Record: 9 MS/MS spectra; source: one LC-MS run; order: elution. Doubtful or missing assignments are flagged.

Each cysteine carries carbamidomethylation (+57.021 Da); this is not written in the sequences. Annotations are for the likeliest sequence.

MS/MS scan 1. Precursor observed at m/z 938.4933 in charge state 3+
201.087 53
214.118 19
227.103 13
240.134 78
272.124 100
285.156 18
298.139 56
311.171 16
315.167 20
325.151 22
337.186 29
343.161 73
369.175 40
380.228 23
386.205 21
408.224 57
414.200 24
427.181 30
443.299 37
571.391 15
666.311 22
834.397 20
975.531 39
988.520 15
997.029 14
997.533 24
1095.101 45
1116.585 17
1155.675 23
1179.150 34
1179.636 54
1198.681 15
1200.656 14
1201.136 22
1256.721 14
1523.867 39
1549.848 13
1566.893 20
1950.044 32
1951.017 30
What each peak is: -
Ranked matches: unknown

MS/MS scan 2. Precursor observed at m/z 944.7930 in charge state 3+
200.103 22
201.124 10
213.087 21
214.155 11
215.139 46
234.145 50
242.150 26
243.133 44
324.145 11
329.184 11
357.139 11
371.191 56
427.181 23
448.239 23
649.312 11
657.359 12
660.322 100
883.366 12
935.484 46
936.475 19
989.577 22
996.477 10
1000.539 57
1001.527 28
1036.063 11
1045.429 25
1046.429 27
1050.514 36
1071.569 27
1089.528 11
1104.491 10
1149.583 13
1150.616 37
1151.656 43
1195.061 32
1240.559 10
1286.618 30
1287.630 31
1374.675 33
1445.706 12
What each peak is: 234.15 = y2 +SK | 448.24 = y4 +VD | 660.32 = y6 +PD | 935.48 = y8 +FK | 1050.51 = y9 +D | 1149.58 = y10 +V | 1286.62 = y11 +H | 1195.06 = y19 2+ | 243.13 = b2 +LE | 371.19 = b3 +Q | 215.14 = a2 | 200.10 = int. QA | 213.09 = int. PD | 324.15 = int. WH | 427.18 = int. PDVD | 649.31 = int. PDWHL | 1287.63 = y11 isotope
Ranked matches: {"LEQAPDWHLYQYHVDFKPDVDSK with an M+2 precursor": "90%"}
Matched intensity: 55% | Protein: Piwi (DPMN_150059, A0A9D4J1P3) | Location: 188-210

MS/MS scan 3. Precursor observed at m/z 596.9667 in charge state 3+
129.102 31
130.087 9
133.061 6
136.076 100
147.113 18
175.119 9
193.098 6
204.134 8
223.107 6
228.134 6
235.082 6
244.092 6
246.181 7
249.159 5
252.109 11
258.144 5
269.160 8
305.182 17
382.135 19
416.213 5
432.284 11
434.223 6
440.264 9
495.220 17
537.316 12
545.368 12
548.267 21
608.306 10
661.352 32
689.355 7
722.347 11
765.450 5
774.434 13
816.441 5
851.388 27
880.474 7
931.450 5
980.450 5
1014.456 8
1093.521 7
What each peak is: 147.11 = y1 +K | 204.13 = y2 +G | 305.18 = y3 +T | 434.22 = y4 +E | 548.27 = y5 +N | 661.35 = y6 +L | 774.43 = y7 +I | 382.14 = b3 +DEH | 495.22 = b4 +L | 608.31 = b5 +L | 722.35 = b6 +N | 851.39 = b7 +E | 1014.46 = b8 +Y | 129.10 = y1-H2O | 130.09 = y1-NH3 | 416.21 = y4-H2O | 228.13 = int. LN | 244.09 = int. NE | 136.08 = imm Y
Ranked matches: {"DEHLLNEYILNETGK with an M+1 precursor": "99%"}
Matched intensity: 71%

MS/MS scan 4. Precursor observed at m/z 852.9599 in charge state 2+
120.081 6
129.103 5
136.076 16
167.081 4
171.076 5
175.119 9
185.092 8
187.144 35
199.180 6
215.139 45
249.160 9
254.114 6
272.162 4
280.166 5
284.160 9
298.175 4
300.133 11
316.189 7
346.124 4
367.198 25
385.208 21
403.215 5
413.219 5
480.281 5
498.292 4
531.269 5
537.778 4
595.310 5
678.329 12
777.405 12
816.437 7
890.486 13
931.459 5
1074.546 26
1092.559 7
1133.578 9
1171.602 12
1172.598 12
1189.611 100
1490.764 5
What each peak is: 175.12 = y1 +R | 531.27 = y4 +NNQ | 678.33 = y5 +F | 777.41 = y6 +V | 890.49 = y7 +I | 1092.56 = y8 +W[Oxidation] | 1189.61 = y9 +P | 595.31 = y9 2+ | 1490.76 = y12 +TSI | 215.14 = b2 +TI | 316.19 = b3 +T | 403.22 = b4 +S | 1172.60 = y9-NH3 | 298.18 = b3-H2O | 385.21 = b4-H2O | 498.29 = b5-H2O | 187.14 = a2 | 300.13 = int. PW[Oxidation] | 413.22 = int. IPW[Oxidation] | 120.08 = imm F
Ranked matches: {"TITSIPW[Oxidation]IVFNNQR": "75%"}

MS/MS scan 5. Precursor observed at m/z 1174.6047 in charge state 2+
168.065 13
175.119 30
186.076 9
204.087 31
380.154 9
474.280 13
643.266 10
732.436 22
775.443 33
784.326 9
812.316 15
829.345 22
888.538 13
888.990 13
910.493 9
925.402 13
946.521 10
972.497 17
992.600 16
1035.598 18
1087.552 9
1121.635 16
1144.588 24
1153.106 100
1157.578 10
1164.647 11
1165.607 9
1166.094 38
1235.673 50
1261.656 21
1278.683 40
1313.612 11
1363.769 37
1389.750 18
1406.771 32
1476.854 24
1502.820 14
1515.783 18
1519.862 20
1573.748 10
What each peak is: 175.12 = y1 +R | 474.28 = y3 +QK[Carbamyl] | 775.44 = y6 +STI | 888.54 = y7 +I | 1035.60 = y8 +F | 1164.65 = y9 +E | 1278.68 = y10 +N | 1406.77 = y11 +K | 1519.86 = y12 +L | 910.49 = y14 2+ +NW | 643.27 = b6 | 829.35 = b7 +W | 1313.61 = b11 | 1573.75 = b13 +FI | 1087.55 = b18 2+ | 1261.66 = y10-NH3 | 1389.75 = y11-NH3 | 1502.82 = y12-NH3 | 812.32 = b7-NH3 | 925.40 = b8-NH3 | 1165.61 = p-H2O 2+ | 1166.09 = p-NH3 2+
Ranked matches: {"AVQDDNWLKNEFISTIQK[Carbamyl]R": "90%"}
Error: +1.2 ppm | Matched intensity: 49%

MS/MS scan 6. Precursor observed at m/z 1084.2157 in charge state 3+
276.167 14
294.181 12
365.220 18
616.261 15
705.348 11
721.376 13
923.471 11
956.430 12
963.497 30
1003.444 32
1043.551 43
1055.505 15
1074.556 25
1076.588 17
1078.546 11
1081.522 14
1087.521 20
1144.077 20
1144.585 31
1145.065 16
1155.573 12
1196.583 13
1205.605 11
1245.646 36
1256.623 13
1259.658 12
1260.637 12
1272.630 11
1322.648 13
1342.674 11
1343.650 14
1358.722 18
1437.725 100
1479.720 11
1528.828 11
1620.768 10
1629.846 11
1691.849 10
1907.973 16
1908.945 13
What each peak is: 294.18 = y2 +FK | 365.22 = y3 +A | 963.50 = y8 | 1076.59 = y9 +L | 1205.61 = y10 +E | 1342.67 = y11 +H | 1620.77 = y13 +YD | 1074.56 = b10 | 1259.66 = b12 +GQ | 1629.85 = b16 | 1907.97 = b18 +YD | 1087.52 = b20 2+ +HE | 1144.08 = b21 2+ +L | 1256.62 = b23 2+ +PQ | 721.38 = b14-H2O 2+ | 1144.59 = b21 2+ isotope
Ranked matches: {"IVVYRDGVGDGQLSAVYDHELPQMLEAFK with an M+1 precursor": "90%"}
Matched intensity: 37% | Protein: Piwi (DPMN_150059, A0A9D4J1P3) | Location: 764-792

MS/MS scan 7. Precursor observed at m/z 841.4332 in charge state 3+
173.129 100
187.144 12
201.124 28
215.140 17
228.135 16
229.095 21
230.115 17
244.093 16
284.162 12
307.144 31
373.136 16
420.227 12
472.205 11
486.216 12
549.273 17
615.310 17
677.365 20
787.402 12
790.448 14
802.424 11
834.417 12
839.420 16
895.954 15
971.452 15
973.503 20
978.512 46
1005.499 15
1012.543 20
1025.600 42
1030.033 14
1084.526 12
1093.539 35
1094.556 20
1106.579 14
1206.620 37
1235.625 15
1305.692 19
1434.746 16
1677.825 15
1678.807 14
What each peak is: 307.14 = y2 +CK | 420.23 = y3 +I | 549.27 = y4 +E | 677.37 = y5 +K | 790.45 = y6 +L | 978.51 = y8 +GM | 1093.54 = y9 +D | 1206.62 = y10 +L | 1305.69 = y11 +V | 1434.75 = y12 +E | 1677.83 = y14 +NE | 839.42 = y14 2+ | 895.95 = y15 2+ +I | 201.12 = b2 +SL | 1094.56 = y19-H2O 2+ | 173.13 = a2 | 187.14 = int. TI-CO | 215.14 = int. TI | 228.14 = int. LN | 229.10 = int. NN | 244.09 = int. NE | 373.14 = int. NEE | 472.21 = int. NEEV
Ranked matches: {"SLNNSTIINEEVLDGMLKEICK with an M+2 precursor": "95%"}
Matched intensity: 67% | Protein: Signal recognition particle 54 kDa protein (DPMN_087353, A0A9D4QW16) | Location: 16-37

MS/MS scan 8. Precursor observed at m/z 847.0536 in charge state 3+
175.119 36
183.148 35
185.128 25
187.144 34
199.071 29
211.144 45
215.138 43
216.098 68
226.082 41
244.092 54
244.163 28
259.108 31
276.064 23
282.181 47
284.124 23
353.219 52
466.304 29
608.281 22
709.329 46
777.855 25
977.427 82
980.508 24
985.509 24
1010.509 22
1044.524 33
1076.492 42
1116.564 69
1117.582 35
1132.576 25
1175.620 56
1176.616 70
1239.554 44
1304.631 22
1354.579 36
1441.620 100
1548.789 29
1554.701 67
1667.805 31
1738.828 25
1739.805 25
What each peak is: 175.12 = y1 +R | 608.28 = y5 | 709.33 = y6 +T | 977.43 = y8 +MH | 1076.49 = y9 +V | 1239.55 = y10 +Y | 1354.58 = y11 +D | 1441.62 = y12 +S | 1554.70 = y13 +L | 777.86 = y13 2+ | 1738.83 = y15 +AL | 1010.51 = y18 2+ +PAL | 244.09 = b2 +NE | 226.08 = b2-H2O | 216.10 = a2 | 185.13 = int. AL | 276.06 = int. CD | 282.18 = int. PAL | 284.12 = int. DPA | 353.22 = int. PALA | 466.30 = int. PALAL
Ranked matches: {"NECDPALALLSDYVMHTSNTMR with an M+1 precursor": "99%"}
Matched intensity: 57% | Protein: RPN1 N-terminal domain-containing protein (DPMN_010339, A0A9D4S0V8) | Location: 439-460

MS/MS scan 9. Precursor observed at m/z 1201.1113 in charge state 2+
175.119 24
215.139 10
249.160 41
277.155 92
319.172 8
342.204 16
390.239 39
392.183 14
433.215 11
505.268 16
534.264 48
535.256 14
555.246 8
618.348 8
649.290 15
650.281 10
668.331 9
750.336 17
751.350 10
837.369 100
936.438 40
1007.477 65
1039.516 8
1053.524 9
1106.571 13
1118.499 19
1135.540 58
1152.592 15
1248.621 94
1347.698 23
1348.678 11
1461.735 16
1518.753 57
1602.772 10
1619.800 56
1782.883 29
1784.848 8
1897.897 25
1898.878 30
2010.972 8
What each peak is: 175.12 = y1 +R | 319.17 = y3 +GS | 433.22 = y4 +N | 534.26 = y5 +T | 649.29 = y6 +D | 750.34 = y7 +T | 837.37 = y8 +S | 936.44 = y9 +V | 1007.48 = y10 +A | 1135.54 = y11 +Q | 1248.62 = y12 +L | 1347.70 = y13 +V | 1461.74 = y14 +N | 1518.75 = y15 +G | 1619.80 = y16 +T | 1897.90 = y18 +DY | 2010.97 = y19 +L | 277.16 = b2 +IY | 390.24 = b3 +L | 618.35 = b5 +LD | 1053.52 = b9 | 1152.59 = b10 +V | 1118.50 = y11-NH3 | 1602.77 = y16-NH3 | 249.16 = a2 | 342.20 = int. LLD | 392.18 = int. LDY | 505.27 = int. YLLD
Ranked matches: {"IYLLDYTGNVLQAVSTDTNGSR with an M+1 precursor": "99%"}
Matched intensity: 86%

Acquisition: Species of origin: Dreissena polymorpha. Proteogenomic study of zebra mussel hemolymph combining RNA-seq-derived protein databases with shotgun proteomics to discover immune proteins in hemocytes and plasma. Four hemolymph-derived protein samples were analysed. Digest: trypsin. The instrument in this experiment was Q Exactive.